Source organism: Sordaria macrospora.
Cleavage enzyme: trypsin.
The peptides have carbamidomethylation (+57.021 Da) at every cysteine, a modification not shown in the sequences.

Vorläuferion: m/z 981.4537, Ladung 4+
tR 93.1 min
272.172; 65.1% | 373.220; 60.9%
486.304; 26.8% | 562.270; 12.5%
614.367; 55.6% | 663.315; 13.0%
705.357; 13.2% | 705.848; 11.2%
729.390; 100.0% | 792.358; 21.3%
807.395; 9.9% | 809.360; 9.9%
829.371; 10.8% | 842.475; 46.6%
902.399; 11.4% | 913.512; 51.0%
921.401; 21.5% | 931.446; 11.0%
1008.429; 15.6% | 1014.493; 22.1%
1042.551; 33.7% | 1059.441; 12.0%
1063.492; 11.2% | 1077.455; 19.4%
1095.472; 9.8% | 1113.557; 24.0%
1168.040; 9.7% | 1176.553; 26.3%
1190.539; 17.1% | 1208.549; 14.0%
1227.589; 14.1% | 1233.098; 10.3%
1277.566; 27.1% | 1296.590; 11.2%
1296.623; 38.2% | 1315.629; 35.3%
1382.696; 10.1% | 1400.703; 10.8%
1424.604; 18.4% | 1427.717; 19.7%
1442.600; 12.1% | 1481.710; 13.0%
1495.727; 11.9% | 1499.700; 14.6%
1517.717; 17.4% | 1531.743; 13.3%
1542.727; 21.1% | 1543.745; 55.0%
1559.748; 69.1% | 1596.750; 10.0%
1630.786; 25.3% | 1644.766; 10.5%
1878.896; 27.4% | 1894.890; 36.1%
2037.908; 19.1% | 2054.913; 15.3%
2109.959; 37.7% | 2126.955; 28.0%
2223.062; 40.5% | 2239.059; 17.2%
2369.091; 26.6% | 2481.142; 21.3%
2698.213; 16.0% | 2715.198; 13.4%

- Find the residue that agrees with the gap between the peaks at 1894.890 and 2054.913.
  The spacing comes out at 160.023. That corresponds to cysteine (C) with carbamidomethylation, residue mass 160.031.

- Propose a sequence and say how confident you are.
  {"FIWDTEESSLSM[+15.9949]IELACPHTPESGM[+15.9949]EALDQITPR": "99%"}

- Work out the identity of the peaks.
  729.390 is y6; 1559.748 is y14; 272.172 is y2; 373.220 is y3; 614.367 is y5; 913.512 is y8; 842.475 is y7; 1894.890 is y17; 1315.629 is y12-18; 1042.551 is y9; 1277.566 is b11-18; 486.304 is y4; 921.401 is b7; 2481.142 is y22; 792.358 is b6; 1542.727 is y14-17; 1077.455 is b9-18; 2037.908 is y18-17; 1424.604 is b12-18; 2239.059 is y20; 1190.539 is b10-18; 2698.213 is y24-17; 1008.429 is b8; 2054.913 is y18; 1208.549 is b10; 2715.198 is y24; 663.315 is b5; 562.270 is b4; 1442.600 is b12; 1063.492 is y19^2+; 1095.472 is b9